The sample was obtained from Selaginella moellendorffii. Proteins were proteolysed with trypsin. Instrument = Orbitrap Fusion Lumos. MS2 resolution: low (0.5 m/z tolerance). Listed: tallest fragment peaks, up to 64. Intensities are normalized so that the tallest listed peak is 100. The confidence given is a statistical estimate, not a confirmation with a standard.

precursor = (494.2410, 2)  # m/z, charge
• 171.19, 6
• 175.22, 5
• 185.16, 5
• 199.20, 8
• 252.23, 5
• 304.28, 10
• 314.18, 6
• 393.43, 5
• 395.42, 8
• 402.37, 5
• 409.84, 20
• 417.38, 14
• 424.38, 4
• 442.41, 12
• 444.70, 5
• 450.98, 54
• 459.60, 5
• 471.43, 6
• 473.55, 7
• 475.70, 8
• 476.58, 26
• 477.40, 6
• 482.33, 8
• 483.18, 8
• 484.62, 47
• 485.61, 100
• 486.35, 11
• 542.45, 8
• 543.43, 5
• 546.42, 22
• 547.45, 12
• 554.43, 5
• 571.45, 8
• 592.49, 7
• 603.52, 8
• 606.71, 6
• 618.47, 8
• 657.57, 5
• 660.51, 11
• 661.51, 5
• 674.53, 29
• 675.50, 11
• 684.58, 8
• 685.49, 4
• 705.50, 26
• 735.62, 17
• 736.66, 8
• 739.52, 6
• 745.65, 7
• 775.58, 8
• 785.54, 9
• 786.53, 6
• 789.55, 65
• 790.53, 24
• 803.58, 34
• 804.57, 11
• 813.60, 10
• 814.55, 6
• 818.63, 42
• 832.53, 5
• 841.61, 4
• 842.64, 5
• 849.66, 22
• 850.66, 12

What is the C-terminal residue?
Arginine, i.e. R.

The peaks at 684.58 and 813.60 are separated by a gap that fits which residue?
It works out to 129.02, which fits glutamate (E) (residue mass 129.04).

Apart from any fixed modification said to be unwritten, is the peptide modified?
No, none to report.

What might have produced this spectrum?
SPEQELER
P(correct): 99%
Other candidates: none found

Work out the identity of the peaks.
- 175.22: y1
- 304.28: y2
- 417.38: y3
- 546.42: y4
- 674.53: y5
- 803.58: y6
- 402.37: y6^2+
- 450.98: y7^2+
- 185.16: b2
- 442.41: b4
- 571.45: b5
- 684.58: b6
- 813.60: b7
- 657.57: y5-NH3
- 424.38: b4-H2O
- 554.43: b5-NH3
- 785.54: y6-H2O or a7
- 485.61: precursor-H2O^2+
- 675.50: y5 13C
- 685.49: b6 13C
- 804.57: y6 13C
- 814.55: b7 13C

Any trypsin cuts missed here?
The peptide contains none.